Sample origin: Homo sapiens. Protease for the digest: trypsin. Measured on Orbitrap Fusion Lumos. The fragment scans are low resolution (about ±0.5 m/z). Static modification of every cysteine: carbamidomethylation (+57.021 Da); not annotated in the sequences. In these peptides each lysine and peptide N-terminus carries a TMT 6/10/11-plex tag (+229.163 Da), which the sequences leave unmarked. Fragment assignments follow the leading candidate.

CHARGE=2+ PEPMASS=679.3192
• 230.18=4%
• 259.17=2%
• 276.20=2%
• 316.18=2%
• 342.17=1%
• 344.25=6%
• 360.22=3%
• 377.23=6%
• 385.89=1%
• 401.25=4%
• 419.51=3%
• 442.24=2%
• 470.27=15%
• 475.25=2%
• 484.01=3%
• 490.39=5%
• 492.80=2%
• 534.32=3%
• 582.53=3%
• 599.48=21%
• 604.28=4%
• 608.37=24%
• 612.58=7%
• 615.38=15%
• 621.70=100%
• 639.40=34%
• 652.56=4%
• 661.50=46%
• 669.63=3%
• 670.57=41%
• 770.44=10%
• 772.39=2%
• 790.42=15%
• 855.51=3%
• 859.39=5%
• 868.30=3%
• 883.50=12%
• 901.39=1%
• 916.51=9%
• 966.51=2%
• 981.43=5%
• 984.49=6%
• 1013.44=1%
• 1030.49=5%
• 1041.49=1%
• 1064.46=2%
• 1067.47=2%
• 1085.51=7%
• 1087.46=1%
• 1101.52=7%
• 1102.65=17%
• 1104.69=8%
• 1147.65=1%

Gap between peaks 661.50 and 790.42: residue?
That is a gap of 128.92, so it matches glutamate (E) (residue mass 129.04).

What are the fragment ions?
y2 +TR (276.20), y3 +T (377.23), y4 +I (490.39), y5 +N (604.28), y6 +G (661.50), y7 +E (790.42), b1 +N (344.25), b2 +G (401.25), b6 (868.30), b7 +I (981.43), y2-17 (259.17), y3-17 (360.22), y7-18 (772.39), y8-98 (859.39), y9-98 (916.51), b3-98 (470.27), b4-98 (599.48), b6-98 (770.44), b7-98 (883.50), b8-98 (984.49), b8-18 (1064.46), b9-98 (1085.51), precursor-18^2 (670.57)

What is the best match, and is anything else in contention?
NGS[Phospho]EGNITTR
ID confidence: secure

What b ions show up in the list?
b1, b2, b6 and b7.

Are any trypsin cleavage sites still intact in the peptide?
No missed sites.

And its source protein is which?
Homeobox protein cut-like 1 (CUX1, P39880), residues 650 to 659.